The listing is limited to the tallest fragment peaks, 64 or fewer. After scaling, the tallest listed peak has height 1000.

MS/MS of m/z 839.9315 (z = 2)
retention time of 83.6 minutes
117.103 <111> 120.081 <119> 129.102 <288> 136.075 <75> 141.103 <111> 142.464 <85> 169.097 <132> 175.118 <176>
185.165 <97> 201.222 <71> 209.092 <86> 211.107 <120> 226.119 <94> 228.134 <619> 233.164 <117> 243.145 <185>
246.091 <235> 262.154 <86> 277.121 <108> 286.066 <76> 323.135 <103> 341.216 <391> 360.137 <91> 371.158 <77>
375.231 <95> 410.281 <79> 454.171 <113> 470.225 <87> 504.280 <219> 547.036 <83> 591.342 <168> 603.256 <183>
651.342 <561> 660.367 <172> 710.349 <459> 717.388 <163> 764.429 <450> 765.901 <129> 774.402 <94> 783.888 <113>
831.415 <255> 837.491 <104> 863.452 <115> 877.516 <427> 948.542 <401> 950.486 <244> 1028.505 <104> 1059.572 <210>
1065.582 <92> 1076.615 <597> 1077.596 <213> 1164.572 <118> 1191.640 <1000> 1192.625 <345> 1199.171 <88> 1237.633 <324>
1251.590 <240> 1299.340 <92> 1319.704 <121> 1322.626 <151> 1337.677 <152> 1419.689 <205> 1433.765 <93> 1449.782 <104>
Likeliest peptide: MNNKDQALIFELSR (confident)
Precursor error: -1.4 ppm
Backbone bonds with an ion: 13 of 13
Explained peaks: 175.118 -> y1, 262.154 -> y2, 375.231 -> y3, 504.280 -> y4, 651.342 -> y5, 764.429 -> y6, 877.516 -> y7, 948.542 -> y8, 1076.615 -> y9, 1191.640 -> y10, 660.367 -> y11²⁺, 1433.765 -> y12, 717.388 -> y12²⁺, 774.402 -> y13²⁺, 246.091 -> b2, 360.137 -> b3, 603.256 -> b5, 1028.505 -> b9, 1059.572 -> y9-NH3, 765.901 -> y13-NH3²⁺, 470.225 -> b4-H2O, 831.415 -> parent-NH3²⁺, 243.145 -> internal NK, 120.081 -> immonium F

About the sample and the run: The origin of the sample is Bacillus atrophaeus ATCC 9372. Sample conditions: strain: ATCC 9372; material: spores; extract: SDS-PAGE single band, trypsin digest. Peptides were generated by digestion with trypsin. What were the spectra measured on? Q Exactive HF.